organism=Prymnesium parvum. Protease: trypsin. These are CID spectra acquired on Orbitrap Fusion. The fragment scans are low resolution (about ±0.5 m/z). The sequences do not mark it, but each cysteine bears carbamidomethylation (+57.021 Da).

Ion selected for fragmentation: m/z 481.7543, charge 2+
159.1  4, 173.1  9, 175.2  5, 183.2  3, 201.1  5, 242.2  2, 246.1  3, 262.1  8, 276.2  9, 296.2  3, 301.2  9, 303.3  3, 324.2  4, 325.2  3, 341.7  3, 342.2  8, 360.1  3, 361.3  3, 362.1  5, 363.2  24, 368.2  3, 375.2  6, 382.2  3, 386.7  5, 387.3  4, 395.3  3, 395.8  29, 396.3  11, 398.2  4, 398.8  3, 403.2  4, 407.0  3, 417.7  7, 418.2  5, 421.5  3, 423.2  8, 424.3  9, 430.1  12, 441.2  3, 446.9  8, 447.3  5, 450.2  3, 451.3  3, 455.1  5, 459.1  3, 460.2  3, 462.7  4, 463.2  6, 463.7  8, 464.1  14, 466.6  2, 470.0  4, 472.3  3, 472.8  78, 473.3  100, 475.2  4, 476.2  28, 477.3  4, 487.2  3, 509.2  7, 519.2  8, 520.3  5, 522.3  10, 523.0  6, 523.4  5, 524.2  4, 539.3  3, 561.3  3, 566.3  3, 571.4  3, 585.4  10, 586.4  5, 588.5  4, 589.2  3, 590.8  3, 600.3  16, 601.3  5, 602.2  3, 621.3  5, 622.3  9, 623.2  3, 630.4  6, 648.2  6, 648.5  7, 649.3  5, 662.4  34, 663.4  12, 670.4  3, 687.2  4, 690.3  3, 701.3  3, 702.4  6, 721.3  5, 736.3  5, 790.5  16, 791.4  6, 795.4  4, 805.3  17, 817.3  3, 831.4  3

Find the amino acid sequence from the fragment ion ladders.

Precursor m/z = 481.7543, charge = 2+, neutral mass = 961.494 Da.

For the y series, read from the C-terminus and start from water plus a proton (19.018):
y1 175.2: +156.2 = R
y2 276.2: +101.0 = T
y3 363.2: +87.0 = S
y4 476.2: +113.0 = L/I
y5 662.4: +186.2 = W
y6 790.5: +128.1 = K/Q
From the last y ion to the intact peptide (MH+): 172.0 = a gap consistent with A + T, or D + G

b ladder (N-terminus first), start = proton (1.007):
b2 173.1: +172.1 = a gap consistent with A + T, or D + G
b3 301.2: +128.1 = K/Q
b4 487.2: +186.0 = W
b5 600.3: +113.1 = L/I
What remains between the final b ion and the whole peptide (MH+, less water)? 344.2 = a gap that this step does not resolve

These steps get as far as {172.1}(K/Q)WLSTR, leaving the gaps open. Each L may be isoleucine.

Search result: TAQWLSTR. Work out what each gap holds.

172.1 Da is TA, whose residues add up to 172.085.
Its calculated mass is 961.498 Da, and the precursor gives 961.494.

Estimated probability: 99%
Peak identities: 159.1 = W immonium; 173.1 = b2; 175.2 = y1; 276.2 = y2; 301.2 = b3; 363.2 = y3; 395.8 = y6++; 472.8 = precursor-H2O++; 476.2 = y4; 477.3 = y4 isotope; 487.2 = b4; 600.3 = b5; 601.3 = b5 isotope; 662.4 = y5; 663.4 = y5 isotope; 790.5 = y6; 791.4 = y6 isotope